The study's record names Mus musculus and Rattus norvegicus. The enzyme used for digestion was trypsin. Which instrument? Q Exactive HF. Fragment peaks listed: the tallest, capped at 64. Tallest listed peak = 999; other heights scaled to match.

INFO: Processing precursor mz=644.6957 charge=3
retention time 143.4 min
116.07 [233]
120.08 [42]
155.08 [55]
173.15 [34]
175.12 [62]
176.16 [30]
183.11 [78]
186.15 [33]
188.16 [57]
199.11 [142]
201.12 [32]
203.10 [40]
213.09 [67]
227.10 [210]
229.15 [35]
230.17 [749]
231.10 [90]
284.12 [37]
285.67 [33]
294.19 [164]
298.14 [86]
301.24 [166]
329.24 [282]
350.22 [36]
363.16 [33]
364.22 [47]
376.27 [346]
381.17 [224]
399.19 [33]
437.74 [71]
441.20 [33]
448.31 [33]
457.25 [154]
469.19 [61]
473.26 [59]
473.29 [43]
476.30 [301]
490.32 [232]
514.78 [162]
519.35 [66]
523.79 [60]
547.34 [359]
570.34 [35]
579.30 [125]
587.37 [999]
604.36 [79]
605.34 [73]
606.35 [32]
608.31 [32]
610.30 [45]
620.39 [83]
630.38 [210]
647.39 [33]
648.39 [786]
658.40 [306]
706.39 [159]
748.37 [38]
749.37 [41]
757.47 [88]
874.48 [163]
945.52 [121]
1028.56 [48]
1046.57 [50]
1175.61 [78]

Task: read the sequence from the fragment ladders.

Precursor record: m/z 644.6957 | charge 3+ | neutral mass 1931.065 Da.

Starting from water plus a proton (19.018), the y series reads from the C-terminus:
y1 376.27: +357.25 = K(+229.16)
y2 490.32: +114.05 = N
y3 587.37: +97.05 = P
y4 658.40: +71.03 = A
y5 757.47: +99.07 = V
Whole peptide (MH+) minus the last y ion: 1174.60 = a gap, not read here

b-ion ladder, read starting at the N-terminus, from a single proton (1.007):
b1 329.24: +328.23 = V with the terminal +229.16
b2 476.30: +147.06 = F
b3 547.34: +71.04 = A
b4 648.39: +101.05 = T
b6 874.48: +226.09 = a gap (could be E + P, in either order)
b7 945.52: +71.04 = A
b8 1046.57: +101.05 = T
b9 1175.61: +129.04 = E

These singly charged ions give only part of the sequence: (tmt)-VFAT<226.09>ATEVAPNK(tmt).

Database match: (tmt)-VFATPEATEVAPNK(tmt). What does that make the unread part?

226.09 = PE (calculated 226.095)
Peptide mass: 1931.077 Da (calculated).

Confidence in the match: 0.99
Labelled peaks: 376.27 y1 | 490.32 y2 | 587.37 y3 | 294.19 y3^2 | 658.40 y4 | 757.47 y5 | 329.24 b1 | 476.30 b2 | 547.34 b3 | 648.39 b4 | 874.48 b6 | 945.52 b7 | 1046.57 b8 | 1175.61 b9 | 473.29 y2-17 | 570.34 y3-17 | 285.67 y3-17^2 | 630.38 b4-18 | 1028.56 b8-18 | 301.24 a1 | 448.31 a2 | 519.35 a3 | 620.39 a4 | 199.11 internal TP | 203.10 internal TE-28 | 213.09 internal TE-18 | 227.10 internal PE | 231.10 internal TE | 298.14 internal PEA | 399.19 internal ATPE | 120.08 F immonium | 230.17 whole tag